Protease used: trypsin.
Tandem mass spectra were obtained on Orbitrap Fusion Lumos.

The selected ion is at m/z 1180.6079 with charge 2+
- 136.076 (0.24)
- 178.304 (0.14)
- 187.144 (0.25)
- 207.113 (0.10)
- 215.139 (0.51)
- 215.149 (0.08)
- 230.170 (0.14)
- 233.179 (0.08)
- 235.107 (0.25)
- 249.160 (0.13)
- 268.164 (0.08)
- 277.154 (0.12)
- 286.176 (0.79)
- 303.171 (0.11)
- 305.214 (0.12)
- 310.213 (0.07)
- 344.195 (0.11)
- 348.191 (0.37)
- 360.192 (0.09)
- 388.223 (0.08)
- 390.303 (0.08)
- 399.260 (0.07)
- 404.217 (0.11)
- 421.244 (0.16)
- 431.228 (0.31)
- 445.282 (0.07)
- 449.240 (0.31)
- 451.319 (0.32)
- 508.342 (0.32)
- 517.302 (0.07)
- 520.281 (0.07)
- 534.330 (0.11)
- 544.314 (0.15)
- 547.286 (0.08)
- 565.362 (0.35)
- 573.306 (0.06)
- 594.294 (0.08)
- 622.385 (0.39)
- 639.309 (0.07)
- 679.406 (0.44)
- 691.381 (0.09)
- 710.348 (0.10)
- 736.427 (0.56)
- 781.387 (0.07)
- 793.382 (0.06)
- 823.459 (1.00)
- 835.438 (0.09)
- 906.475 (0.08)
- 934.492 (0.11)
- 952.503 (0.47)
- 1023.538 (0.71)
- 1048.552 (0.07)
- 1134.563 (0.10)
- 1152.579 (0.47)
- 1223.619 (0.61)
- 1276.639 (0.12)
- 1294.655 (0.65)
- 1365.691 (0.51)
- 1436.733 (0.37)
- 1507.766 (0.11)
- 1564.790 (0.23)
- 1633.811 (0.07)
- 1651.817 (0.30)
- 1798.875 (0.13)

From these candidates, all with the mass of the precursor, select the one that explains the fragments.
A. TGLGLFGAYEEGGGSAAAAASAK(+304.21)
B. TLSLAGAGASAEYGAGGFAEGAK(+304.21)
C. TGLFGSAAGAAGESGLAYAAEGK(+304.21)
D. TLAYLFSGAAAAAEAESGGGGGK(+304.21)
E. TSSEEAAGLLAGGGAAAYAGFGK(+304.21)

Which one? D, TLAYLFSGAAAAAEAESGGGGGK(+304.21).

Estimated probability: 99%
What each peak is: 136.076 -> imm(Y), 187.144 -> a2, 207.113 -> AY-CO internal, 215.139 -> b2, 235.107 -> AY internal, 249.160 -> YL-CO internal, 268.164 -> b3-H2O, 277.154 -> YL internal, 286.176 -> b3, 305.214 -> cleaved tag, 348.191 -> LAY internal, 421.244 -> a4, 431.228 -> b4-H2O, 449.240 -> b4, 451.319 -> y1, 508.342 -> y2, 544.314 -> b5-H2O, 565.362 -> y3, 622.385 -> y4, 679.406 -> y5, 691.381 -> b6-H2O, 736.427 -> y6, 823.459 -> y7, 835.438 -> b8-H2O, 906.475 -> b9-H2O, 934.492 -> y8-H2O, 952.503 -> y8, 1023.538 -> y9, 1048.552 -> b11-H2O, 1134.563 -> y10-H2O, 1152.579 -> y10, 1223.619 -> y11, 1276.639 -> y12-H2O, 1294.655 -> y12, 1365.691 -> y13, 1436.733 -> y14, 1507.766 -> y15, 1564.790 -> y16, 1633.811 -> y17-H2O, 1651.817 -> y17, 1798.875 -> y18